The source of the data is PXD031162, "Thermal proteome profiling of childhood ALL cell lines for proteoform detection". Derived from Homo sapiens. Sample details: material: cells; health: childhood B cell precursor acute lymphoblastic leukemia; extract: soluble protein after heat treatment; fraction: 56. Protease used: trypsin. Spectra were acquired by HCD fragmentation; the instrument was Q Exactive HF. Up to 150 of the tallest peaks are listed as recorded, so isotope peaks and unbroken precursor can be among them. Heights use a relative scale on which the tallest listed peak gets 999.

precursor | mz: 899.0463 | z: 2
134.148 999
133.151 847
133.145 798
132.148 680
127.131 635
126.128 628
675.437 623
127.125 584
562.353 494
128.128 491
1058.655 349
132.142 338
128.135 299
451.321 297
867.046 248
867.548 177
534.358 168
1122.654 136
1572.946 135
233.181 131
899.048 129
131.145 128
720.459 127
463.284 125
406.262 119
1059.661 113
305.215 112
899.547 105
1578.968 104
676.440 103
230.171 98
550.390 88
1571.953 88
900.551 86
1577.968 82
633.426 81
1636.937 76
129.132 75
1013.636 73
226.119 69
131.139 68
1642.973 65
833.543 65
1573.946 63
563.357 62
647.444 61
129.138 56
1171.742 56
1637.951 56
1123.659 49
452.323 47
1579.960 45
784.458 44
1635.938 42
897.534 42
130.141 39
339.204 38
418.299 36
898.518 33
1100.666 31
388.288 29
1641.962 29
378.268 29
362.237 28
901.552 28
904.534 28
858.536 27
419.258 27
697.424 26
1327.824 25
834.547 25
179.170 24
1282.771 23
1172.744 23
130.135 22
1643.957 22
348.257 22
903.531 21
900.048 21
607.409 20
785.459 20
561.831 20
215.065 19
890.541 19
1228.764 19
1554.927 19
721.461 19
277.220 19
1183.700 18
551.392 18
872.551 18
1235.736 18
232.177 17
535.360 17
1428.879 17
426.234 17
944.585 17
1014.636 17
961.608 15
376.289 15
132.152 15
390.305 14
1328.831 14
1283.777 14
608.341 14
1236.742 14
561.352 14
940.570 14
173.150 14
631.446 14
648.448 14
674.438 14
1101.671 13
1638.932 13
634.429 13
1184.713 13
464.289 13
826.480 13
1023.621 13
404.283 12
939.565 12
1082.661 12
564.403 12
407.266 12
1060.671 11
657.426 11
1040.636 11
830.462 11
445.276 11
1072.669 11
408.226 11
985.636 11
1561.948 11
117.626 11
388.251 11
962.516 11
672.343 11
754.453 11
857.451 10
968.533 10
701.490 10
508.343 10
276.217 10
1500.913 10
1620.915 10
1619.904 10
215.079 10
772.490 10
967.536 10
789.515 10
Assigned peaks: 134.148 = reporter; 133.151 = reporter; 133.145 = reporter; 132.148 = reporter; 127.131 = reporter; 126.128 = reporter; 675.437 = b4; 127.125 = reporter; 562.353 = b3; 128.128 = reporter; 1058.655 = y7-CH4SO; 132.142 = reporter; 128.135 = reporter; 451.321 = y1; 867.046 = prec-CH4SO^2+; 867.548 = prec-CH4SO^2+ iso1; 534.358 = a3; 1122.654 = y7; 899.048 = prec^2+; 131.145 = reporter; 720.459 = y4-CH4SO; 463.284 = b2; 406.262 = b1; 1059.661 = y7-CH4SO iso1; 305.215 = tag ion; 899.547 = prec^2+ iso1; 676.440 = b4 iso1; 550.390 = y2; 633.426 = y3-CH4SO; 129.132 = reporter; 1013.636 = b7; 226.119 = internal PQ; 131.139 = reporter; 833.543 = y5-CH4SO; 563.357 = b3 iso1; 647.444 = a4; 129.138 = reporter; 1171.742 = y8-CH4SO; 1123.659 = y7 iso1; 452.323 = y1 iso1; 784.458 = y4; 130.141 = reporter; 339.204 = internal LPQ; 1100.666 = b8; 378.268 = a1; 697.424 = y3; 1327.824 = y10-CH4SO; 834.547 = y5-CH4SO iso1; 1282.771 = b10-CH4SO; 1172.744 = y8-CH4SO iso1; 130.135 = reporter; 900.048 = prec^2+ iso2; 785.459 = y4 iso1; 561.831 = y7^2+; 721.461 = y4-CH4SO iso1; 1183.700 = b9-CH4SO; 551.392 = y2 iso1; 1235.736 = y8; 535.360 = a3 iso1; 426.234 = internal PQLS; 1014.636 = b7 iso1; 961.608 = y6-CH4SO; 132.152 = reporter; 1328.831 = y10-CH4SO iso1; 1283.777 = b10-CH4SO iso1; 1236.742 = y8 iso1; 648.448 = a4 iso1; 1101.671 = b8 iso1; 634.429 = y3-CH4SO iso1; 1184.713 = b9-CH4SO iso1; 464.289 = b2 iso1; 1082.661 = b8-H2O; 407.266 = b1 iso1; 1060.671 = y7-CH4SO iso2; 657.426 = b4-H2O; 445.276 = b2-H2O; 1072.669 = a8; 985.636 = a7; 672.343 = internal PQLSM(+15.99)V; 772.490 = b5
Best match: (+304.21)-TGVLPQLSM(+15.99)VK(+304.21) - 99%
Modifications: a TMTpro tag on the N-terminus, oxidation on M9 and a TMTpro tag on K11
Formula: C68[13C]14H143N15[15N]4O22S
Precursor error: +3.0 ppm
Intensity explained: 85%
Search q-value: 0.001
From protein: DNA replication licensing factor MCM2 (MCM2, P49736)
Species: Homo sapiens
Measured neutral mass: 1796.078 Da
Specificity: one end was not made by the enzyme